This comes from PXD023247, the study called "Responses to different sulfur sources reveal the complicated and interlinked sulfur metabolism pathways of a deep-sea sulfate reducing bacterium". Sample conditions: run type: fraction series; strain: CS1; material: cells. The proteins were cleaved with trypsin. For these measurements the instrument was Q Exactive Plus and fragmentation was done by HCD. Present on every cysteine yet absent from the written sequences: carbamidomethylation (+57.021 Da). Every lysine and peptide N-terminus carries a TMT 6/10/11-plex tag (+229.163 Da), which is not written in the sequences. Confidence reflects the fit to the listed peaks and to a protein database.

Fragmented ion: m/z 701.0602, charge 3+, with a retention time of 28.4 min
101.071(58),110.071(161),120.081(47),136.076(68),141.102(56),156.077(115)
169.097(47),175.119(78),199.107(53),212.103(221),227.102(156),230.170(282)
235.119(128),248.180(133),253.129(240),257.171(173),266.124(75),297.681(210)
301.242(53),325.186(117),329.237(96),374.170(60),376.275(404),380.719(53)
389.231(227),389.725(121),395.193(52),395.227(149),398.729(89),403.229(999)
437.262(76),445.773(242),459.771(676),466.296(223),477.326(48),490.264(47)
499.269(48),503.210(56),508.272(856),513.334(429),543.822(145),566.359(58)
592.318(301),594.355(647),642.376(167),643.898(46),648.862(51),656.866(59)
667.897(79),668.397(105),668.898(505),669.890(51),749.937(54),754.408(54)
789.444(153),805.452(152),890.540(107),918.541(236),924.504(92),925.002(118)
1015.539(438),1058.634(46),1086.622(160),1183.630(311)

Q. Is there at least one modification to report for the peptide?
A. Nope.

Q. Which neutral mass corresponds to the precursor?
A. The value is 2100.159 Da, the product of (m/z − 1.00728) and 3.

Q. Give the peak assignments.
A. y1 = 376.28, y2 = 513.33, y2^2 = 257.17, y3 = 642.38, y4 = 789.44, y4^2 = 395.23, y6 = 1015.54, y6^2 = 508.27, y8 = 1183.63, y8^2 = 592.32, y9^2 = 648.86, y11^2 = 754.41, b1 = 329.24, b2 = 466.30, b3 = 594.36, b3^2 = 297.68, b5 = 805.45, b5^2 = 403.23, b6 = 918.54, b6^2 = 459.77, b8 = 1086.62, b10^2 = 656.87, y6-18^2 = 499.27, a1 = 301.24, a3 = 566.36, a6 = 890.54, a8 = 1058.63, int. PA-28 = 141.10, int. PA = 169.10, int. PE-28 = 199.11, int. PN = 212.10, int. PE = 227.10, int. HQ = 266.12, int. PNL = 325.19, int. PEF = 374.17, int. PAPE = 395.19, int. PEFE = 503.21, Imm-Q = 101.07, Imm-H = 110.07, Imm-F = 120.08, intact tag = 230.17

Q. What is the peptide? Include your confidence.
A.
1. VHQPNLPAPEFEHK 99%

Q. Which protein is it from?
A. Arylsulfatase (E8L03_07205, A0ABX6NNJ0), residues 251 to 264 (not unique: other genes encoding it, 1).